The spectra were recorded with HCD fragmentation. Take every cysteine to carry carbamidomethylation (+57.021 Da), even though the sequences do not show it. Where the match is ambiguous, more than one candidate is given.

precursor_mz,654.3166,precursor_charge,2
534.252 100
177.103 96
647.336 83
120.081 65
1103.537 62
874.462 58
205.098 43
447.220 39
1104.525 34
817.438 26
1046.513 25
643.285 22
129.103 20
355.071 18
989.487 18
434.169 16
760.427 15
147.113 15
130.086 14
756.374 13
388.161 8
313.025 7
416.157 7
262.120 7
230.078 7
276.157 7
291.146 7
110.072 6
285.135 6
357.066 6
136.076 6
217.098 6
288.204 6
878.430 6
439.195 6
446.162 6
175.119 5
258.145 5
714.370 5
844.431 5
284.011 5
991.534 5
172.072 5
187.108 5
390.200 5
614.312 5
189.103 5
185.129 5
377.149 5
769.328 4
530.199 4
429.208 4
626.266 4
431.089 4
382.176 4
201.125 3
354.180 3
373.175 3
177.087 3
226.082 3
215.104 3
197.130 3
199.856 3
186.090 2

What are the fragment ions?
120.081 (imm(F)), 129.103 (y1-18), 130.086 (y1-17), 147.113 (y1), 172.072 (internal GN), 177.103 (a2), 201.125 (internal LS), 205.098 (b2), 230.078 (internal GGD), 258.145 (y2-18), 262.120 (b3), 276.157 (y2), 373.175 (y3-17), 390.200 (y3), 416.157 (b5-18), 429.208 (y4-18), 434.169 (b5), 447.220 (y4), 530.199 (b7-18), 534.252 (y5), 643.285 (b8-18), 647.336 (y6), 756.374 (b9-18), 760.427 (y7), 817.438 (y8), 874.462 (y9), 989.487 (y10), 1046.513 (y11), 1103.537 (y12)

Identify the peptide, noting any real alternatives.
* FGGGDGGLLSGNEK	99%

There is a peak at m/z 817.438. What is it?
You are looking at y8 at m/z 817.438, which corresponds to the last 8 residues (GLLSGNEK), charge 1+.

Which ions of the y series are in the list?
y1, y2, y3, y4, y5, y6, y7, y8, y9, y10, y11 and y12.